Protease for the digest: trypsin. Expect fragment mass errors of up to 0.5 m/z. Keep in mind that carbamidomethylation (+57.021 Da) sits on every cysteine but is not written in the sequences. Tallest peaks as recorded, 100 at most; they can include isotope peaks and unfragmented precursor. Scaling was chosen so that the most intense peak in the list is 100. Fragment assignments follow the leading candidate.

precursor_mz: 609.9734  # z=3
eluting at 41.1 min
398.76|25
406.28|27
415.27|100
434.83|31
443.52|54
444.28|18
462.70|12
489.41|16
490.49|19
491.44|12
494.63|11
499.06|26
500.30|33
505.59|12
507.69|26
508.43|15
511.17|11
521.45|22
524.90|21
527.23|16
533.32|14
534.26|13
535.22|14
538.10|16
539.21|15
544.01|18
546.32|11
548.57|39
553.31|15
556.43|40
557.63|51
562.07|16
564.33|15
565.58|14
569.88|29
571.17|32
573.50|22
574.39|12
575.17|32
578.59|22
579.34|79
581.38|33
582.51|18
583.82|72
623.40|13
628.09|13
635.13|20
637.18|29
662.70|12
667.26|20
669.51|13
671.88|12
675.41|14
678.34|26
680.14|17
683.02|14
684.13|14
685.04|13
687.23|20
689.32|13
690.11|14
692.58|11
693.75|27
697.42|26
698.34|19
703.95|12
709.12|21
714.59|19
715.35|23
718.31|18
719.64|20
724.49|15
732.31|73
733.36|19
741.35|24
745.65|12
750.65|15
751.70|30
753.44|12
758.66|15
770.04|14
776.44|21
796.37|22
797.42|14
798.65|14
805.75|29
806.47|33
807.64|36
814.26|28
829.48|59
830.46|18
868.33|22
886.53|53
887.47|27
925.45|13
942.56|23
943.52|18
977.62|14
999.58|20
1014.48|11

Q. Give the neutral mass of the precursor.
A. By the relation M = (m/z − 1.00728) × 3, M is 1826.898 Da.

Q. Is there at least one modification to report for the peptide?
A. Nope.

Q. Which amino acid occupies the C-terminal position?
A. That is arginine (R).

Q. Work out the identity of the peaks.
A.
732.31: y6
829.48: y7 +P
886.53: y8 +G
1014.48: y9 +Q
557.63: y10^2+ +V
807.64: y15^2+
571.17: b5
942.56: b9
999.58: b10 +G
500.30: b10^2+
415.27: y7^2+ or a4
443.52: y8^2+ or b4
715.35: b7 or y6-NH3
733.36: y6 isotope
830.46: y7 isotope
887.47: y8 isotope

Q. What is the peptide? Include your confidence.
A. LTLDQGSVQGPPTETER
ID confidence: confident, 99%
Competing matches: none in contention